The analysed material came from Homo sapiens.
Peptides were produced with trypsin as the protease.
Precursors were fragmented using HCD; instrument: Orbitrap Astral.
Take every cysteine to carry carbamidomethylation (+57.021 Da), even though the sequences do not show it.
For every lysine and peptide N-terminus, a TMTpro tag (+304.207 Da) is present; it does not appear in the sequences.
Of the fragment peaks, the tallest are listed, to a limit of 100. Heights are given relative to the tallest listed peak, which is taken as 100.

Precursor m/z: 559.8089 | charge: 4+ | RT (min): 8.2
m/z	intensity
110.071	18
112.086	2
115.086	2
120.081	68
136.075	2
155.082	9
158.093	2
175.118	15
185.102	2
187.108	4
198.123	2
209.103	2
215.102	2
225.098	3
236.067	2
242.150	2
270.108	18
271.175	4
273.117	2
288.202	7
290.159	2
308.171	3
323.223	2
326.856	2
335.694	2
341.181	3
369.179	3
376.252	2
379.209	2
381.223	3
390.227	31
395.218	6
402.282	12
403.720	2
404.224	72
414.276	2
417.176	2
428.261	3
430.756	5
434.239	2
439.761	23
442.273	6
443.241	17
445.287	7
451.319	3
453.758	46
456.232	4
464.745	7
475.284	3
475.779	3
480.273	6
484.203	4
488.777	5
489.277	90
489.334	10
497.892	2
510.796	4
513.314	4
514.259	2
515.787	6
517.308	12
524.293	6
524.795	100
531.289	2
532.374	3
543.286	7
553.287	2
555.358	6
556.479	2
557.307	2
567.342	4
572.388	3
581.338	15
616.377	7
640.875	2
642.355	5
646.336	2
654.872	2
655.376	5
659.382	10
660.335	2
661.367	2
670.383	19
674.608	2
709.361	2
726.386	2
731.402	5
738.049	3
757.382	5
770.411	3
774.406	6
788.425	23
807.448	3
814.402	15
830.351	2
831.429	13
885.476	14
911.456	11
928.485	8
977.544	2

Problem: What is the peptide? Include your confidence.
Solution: HLDHVAALFPGDVDR(cit)LR
Estimated confidence: high

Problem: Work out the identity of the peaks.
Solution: {"imm H": 110.071, "imm R-NH3": 112.086, "imm F": 120.081, "internal PG": 155.082, "y1-NH3+": 158.093, "y1+": 175.118, "internal DV-CO": 187.108, "internal DV": 215.102, "internal VAA": 242.150, "internal PGD": 270.108, "y2-NH3+": 271.175, "internal DR(cit)": 273.117, "y2+": 288.202, "internal HVA": 308.171, "b3++": 335.694, "internal PGDV": 369.179, "internal HVAA": 379.209, "b4-H2O++": 395.218, "b4++": 404.224, "a1+": 414.276, "internal FPGD": 417.176, "y3-NH3+": 428.261, "b1+": 442.273, "y3+": 445.287, "b5++": 453.758, "y8-NH3++": 456.232, "y8++": 464.745, "b6-H2O++": 480.273, "internal PGDVD": 484.203, "b6++": 489.277, "b7-H2O++": 515.787, "b7++": 524.795, "y4-NH3+": 543.286, "b2+": 555.358, "b8++": 581.338, "y5-NH3+": 642.355, "b9++": 654.872, "y5+": 659.382, "b3+": 670.383, "y6-NH3+": 757.382, "y6+": 774.406, "b4+": 807.448, "y7-NH3+": 814.402, "y7+": 831.429, "y8-NH3+": 911.456, "y8+": 928.485, "b6+": 977.544}

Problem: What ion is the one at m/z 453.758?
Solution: Identity of m/z 453.758: b5++ - the first 5 residues (HLDHV), charge 2+.